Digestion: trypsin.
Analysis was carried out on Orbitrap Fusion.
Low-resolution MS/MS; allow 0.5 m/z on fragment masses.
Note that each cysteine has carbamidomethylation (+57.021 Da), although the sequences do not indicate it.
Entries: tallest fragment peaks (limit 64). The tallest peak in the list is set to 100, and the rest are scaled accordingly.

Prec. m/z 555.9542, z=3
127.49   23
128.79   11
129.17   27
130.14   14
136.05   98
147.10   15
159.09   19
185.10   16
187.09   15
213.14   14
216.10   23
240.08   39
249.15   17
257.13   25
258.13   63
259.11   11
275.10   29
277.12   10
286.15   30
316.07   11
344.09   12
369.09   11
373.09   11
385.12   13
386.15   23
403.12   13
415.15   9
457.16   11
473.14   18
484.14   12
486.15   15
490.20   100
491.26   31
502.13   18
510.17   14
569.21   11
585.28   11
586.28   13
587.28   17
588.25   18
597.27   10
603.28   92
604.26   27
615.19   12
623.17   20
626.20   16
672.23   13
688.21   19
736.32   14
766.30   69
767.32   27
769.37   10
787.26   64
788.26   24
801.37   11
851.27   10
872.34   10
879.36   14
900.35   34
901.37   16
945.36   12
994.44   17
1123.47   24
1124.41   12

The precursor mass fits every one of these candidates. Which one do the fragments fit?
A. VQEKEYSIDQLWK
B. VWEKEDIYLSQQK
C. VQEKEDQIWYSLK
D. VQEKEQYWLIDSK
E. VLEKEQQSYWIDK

Candidate B, VWEKEDIYLSQQK. Looking at matched b and y ions, we get 1 for A, 15 for B, 4 for C, 2 for D and 2 for E.

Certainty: secure, 99%
Fragment annotation:
ion	m/z
imm. Y	136.05
y1	147.10
imm. W	159.09
y2-H2O	257.13
a2	258.13
y2	275.10
b2	286.15
y3-H2O or b6-H2O^2+	385.12
y3-NH3	386.15
y3	403.12
b3	415.15
y4-NH3	473.14
y4	490.20
y4 13C	491.26
y5-H2O	585.28
y5-NH3	586.28
y5	603.28
y5 13C	604.26
y10^2+	626.20
b5	672.23
y6	766.30
y6 13C	767.32
b6	787.26
b6 13C	788.26
y7	879.36
b7	900.35
b7 13C	901.37
y8	994.44
y9	1123.47
y9 13C	1124.41